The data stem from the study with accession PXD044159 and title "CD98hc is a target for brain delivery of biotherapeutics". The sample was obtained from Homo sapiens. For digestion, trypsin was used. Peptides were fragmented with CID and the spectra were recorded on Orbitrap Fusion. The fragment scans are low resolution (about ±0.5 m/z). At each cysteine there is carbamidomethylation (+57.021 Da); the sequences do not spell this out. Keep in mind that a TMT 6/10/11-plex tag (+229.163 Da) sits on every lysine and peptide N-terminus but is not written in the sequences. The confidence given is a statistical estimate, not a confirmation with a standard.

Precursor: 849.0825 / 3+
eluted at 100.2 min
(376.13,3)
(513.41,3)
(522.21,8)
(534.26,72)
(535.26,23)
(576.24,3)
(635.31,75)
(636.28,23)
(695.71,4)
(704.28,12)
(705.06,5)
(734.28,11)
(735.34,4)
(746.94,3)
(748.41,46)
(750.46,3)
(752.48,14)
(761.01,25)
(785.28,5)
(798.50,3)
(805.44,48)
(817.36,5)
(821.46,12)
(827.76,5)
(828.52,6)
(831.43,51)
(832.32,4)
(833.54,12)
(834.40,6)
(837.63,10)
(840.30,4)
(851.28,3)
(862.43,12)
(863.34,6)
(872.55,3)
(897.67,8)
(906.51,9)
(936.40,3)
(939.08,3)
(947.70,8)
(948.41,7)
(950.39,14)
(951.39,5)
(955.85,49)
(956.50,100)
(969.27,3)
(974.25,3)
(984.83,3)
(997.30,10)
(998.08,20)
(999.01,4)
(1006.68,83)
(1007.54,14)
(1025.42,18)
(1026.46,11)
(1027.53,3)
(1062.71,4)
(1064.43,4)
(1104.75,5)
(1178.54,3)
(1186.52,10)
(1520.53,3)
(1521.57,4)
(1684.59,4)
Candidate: CPNSYVNNNDIYQVTPVYR
Match confidence: very strong
Formula: C109[13C]4H170N29[15N]O35S | Error: -0.5 ppm | Cleavages seen: 11 of 18 | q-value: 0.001 | Organism: Homo sapiens | Observed mass: 2544.226 Da | Residues the ladder does not order: C1-Y5, N9-D10, P16-Y18
Identified fragments:
(376.13,3) = none
(513.41,3) = y8++
(522.21,8) = none
(534.26,72) = y4
(535.26,23) = y4 13C
(576.24,3) = none
(635.31,75) = y5
(636.28,23) = y5 13C
(695.71,4) = none
(704.28,12) = b10++
(705.06,5) = none
(734.28,11) = y6
(735.34,4) = y6 13C
(746.94,3) = none
(748.41,46) = none
(750.46,3) = none
(752.48,14) = none
(761.01,25) = b11++
(785.28,5) = none
(798.50,3) = y13++
(805.44,48) = none
(817.36,5) = none
(821.46,12) = none
(827.76,5) = none
(828.52,6) = none
(831.43,51) = none
(832.32,4) = none
(833.54,12) = b12-H2O++
(834.40,6) = none
(837.63,10) = none
(840.30,4) = none
(851.28,3) = b5
(862.43,12) = y7
(863.34,6) = y7 13C
(872.55,3) = none
(897.67,8) = none
(906.51,9) = b13++
(936.40,3) = none
(939.08,3) = none
(947.70,8) = none
(948.41,7) = none
(950.39,14) = b6
(951.39,5) = b6 13C
(955.85,49) = b14++
(956.50,100) = none
(969.27,3) = none
(974.25,3) = none
(984.83,3) = none
(997.30,10) = b15-H2O++
(998.08,20) = none
(999.01,4) = none
(1006.68,83) = b15++
(1007.54,14) = none
(1025.42,18) = y8
(1026.46,11) = y8 13C
(1027.53,3) = none
(1062.71,4) = none
(1064.43,4) = b7
(1104.75,5) = none
(1178.54,3) = b8
(1186.52,10) = b18++
(1520.53,3) = b11
(1521.57,4) = b11 13C
(1684.59,4) = none